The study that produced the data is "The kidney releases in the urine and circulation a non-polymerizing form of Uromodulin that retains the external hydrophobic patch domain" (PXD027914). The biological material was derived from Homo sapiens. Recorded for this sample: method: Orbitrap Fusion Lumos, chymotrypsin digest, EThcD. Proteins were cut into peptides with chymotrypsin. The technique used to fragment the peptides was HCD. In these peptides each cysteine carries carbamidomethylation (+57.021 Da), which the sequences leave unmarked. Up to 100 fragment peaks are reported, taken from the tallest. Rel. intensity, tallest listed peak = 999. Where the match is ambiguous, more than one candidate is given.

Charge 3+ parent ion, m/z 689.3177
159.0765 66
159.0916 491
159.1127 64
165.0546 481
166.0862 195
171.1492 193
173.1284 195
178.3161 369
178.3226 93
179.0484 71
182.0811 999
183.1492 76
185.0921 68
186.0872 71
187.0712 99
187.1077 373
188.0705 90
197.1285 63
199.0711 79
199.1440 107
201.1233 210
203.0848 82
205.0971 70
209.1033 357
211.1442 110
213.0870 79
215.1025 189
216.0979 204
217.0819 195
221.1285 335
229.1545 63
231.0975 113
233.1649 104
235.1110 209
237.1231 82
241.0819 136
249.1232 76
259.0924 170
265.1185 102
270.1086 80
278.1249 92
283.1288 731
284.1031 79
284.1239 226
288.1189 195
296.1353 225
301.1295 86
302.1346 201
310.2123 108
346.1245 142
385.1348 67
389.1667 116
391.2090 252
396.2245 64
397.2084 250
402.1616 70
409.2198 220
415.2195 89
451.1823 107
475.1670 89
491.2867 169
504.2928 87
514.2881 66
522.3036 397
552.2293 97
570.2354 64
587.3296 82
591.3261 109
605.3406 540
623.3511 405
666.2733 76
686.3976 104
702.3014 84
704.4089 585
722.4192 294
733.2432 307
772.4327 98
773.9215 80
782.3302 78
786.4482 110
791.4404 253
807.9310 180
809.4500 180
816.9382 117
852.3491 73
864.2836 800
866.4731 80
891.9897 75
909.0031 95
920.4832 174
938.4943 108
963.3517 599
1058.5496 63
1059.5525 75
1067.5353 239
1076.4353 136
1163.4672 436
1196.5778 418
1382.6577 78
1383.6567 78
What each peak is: 182.08 -> y(1) +Y | 283.13 -> y(2) +T | 570.24 -> y(5) +TGE | 209.10 -> b(2) +AH | 296.14 -> b(3) +S | 409.22 -> b(4) +I | 522.30 -> b(5) +L | 623.35 -> b(6) +T | 722.42 -> b(7) +V | 809.45 -> b(8) +S | 938.49 -> b(9) +E | 1067.54 -> b(10) +E | 1196.58 -> b(11) +E | 1382.66 -> b(12) +W | 265.12 -> y(2)-H2O | 451.18 -> y(4)-H2O | 552.23 -> y(5)-H2O | 666.27 -> y(6)-H2O | 852.35 -> y(7)-H2O | 278.12 -> b(3)-H2O | 391.21 -> b(4)-H2O | 504.29 -> b(5)-H2O | 605.34 -> b(6)-H2O | 704.41 -> b(7)-H2O | 791.44 -> b(8)-H2O | 396.22 -> b(8)-H2O^2 | 920.48 -> b(9)-H2O | 159.08 -> int TG | 159.11 -> int VS-CO | 173.13 -> int SI-CO | 187.07 -> int GE | 187.11 -> int VS | 199.07 -> int SE-H2O | 201.12 -> int SI | 213.09 -> int ET-H2O | 216.10 -> int NT | 217.08 -> int SE | 231.10 -> int ET | 241.08 -> int EE-H2O | 259.09 -> int EE | 270.11 -> int TGE-H2O | 288.12 -> int TGE | 301.13 -> int WN | 346.12 -> int SEE | 389.17 -> int TGET | 402.16 -> int NTGE | 475.17 -> int SEEE | 159.09 -> imm. W | 1383.66 -> b(12)+i
Sequence: AHSILTVSEEEWNTGETY, firm, 99%
Monoisotopic mass: 2064.9276 Da; Mass error: +1.8 ppm; Intensity explained: 56%; Backbone bonds with an ion: 14 of 17; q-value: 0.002; Protein match: Immunoglobulin heavy constant mu (IGHM, P01871); Residues: 394-411; Neutral mass: 2064.931 Da